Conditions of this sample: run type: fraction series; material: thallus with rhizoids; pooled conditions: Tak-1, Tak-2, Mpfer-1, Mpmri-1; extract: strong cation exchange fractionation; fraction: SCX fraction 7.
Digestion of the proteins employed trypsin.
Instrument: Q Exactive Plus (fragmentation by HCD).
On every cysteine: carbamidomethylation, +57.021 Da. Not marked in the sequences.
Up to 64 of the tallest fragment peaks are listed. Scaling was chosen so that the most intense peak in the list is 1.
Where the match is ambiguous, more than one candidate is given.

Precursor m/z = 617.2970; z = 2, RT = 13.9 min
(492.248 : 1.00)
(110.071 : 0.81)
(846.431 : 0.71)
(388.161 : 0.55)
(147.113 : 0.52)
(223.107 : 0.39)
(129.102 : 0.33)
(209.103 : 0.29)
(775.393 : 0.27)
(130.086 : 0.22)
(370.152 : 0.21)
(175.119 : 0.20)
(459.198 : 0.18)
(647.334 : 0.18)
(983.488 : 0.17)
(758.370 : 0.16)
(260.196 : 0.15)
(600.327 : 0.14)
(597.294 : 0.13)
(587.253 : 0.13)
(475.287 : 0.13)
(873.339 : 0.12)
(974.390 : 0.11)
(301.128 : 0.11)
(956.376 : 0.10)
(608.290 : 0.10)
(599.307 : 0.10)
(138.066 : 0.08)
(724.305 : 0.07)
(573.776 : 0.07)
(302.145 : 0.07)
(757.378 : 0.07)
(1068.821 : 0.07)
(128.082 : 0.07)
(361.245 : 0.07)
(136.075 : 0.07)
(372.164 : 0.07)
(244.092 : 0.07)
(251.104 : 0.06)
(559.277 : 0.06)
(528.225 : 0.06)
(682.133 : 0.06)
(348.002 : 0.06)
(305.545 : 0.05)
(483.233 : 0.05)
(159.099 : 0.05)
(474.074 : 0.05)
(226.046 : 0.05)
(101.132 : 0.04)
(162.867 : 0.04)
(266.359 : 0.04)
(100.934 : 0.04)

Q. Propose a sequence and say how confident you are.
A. SYHAQGDNTLK (0.99)

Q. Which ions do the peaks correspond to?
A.
  492.248 y_9++
  110.071 imm. H
  846.431 y_8
  388.161 b_3
  147.113 y_1
  223.107 a_2
  129.102 y_1-H2O
  209.103 int(HA)
  775.393 y_7
  130.086 y_1-NH3
  370.152 b_3-H2O
  459.198 b_4
  647.334 y_6
  983.488 y_9
  758.370 y_7-NH3
  260.196 y_2
  587.253 b_5
  475.287 y_4
  873.339 b_8
  974.390 b_9
  301.128 int(YH)
  956.376 b_9-H2O
  608.290 precursor-H2O++
  573.776 y_10++
  757.378 y_7-H2O
  361.245 y_3
  136.075 imm. Y
  372.164 int(YHA)
  251.104 b_2

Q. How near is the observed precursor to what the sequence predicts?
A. The expected m/z is 617.2966, making the error +0.7 ppm.

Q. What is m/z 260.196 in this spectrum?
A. The ion observed at m/z 260.196 is y_2. It represents the last 2 residues (LK), charge 1+.